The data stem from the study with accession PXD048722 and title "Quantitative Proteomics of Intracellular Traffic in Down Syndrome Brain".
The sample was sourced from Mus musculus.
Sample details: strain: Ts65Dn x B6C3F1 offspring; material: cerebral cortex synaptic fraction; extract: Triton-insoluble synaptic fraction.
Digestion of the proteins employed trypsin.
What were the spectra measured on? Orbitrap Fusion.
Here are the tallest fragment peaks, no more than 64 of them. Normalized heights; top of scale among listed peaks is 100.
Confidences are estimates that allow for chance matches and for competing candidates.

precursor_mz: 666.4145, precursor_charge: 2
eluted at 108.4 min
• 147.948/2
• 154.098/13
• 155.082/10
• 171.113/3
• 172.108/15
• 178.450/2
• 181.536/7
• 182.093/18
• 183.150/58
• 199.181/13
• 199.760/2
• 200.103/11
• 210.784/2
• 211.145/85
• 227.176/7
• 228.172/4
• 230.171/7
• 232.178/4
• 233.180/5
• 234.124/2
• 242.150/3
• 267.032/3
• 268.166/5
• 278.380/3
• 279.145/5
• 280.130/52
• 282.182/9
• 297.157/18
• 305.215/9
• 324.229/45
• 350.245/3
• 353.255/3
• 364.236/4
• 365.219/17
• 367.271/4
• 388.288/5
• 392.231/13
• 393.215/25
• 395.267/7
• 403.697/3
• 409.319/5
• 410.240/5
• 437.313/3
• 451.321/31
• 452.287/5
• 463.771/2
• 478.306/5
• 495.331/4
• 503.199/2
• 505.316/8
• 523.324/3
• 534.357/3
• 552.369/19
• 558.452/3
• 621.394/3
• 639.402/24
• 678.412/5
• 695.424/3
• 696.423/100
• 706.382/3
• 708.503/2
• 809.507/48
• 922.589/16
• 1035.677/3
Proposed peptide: QAPLLIGSTK[+304.2071]
Certainty: 0.99
Precursor error: -0.0 ppm
Cleavages seen: 8 of 9
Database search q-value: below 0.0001
Protein: Fatty acid synthase (Fasn, P19096)
Position in protein: 317-326
Neutral mass: 1330.814 Da
Ions assigned: {"451.321": "y1 +K[+304.2071]", "552.369": "y2 +T", "639.402": "y3 +S", "696.423": "y4 +G", "809.507": "y5 +I", "922.589": "y6 +L", "1035.677": "y7 +L", "200.103": "b2 +QA", "297.157": "b3 +P", "410.240": "b4 +L", "523.324": "b5 +L", "534.357": "y2-H2O", "621.394": "y3-H2O", "678.412": "y4-H2O", "182.093": "b2-H2O", "279.145": "b3-H2O", "280.130": "b3-NH3", "392.231": "b4-H2O", "393.215": "b4-NH3", "505.316": "b5-H2O", "172.108": "a2", "495.331": "a5", "171.113": "internal IG", "183.150": "internal PL-CO", "199.181": "internal LL-CO", "211.145": "internal PL", "227.176": "internal LL", "282.182": "internal APL", "324.229": "internal PLL", "395.267": "internal APLL", "437.313": "internal PLLI", "305.215": "tag ion"}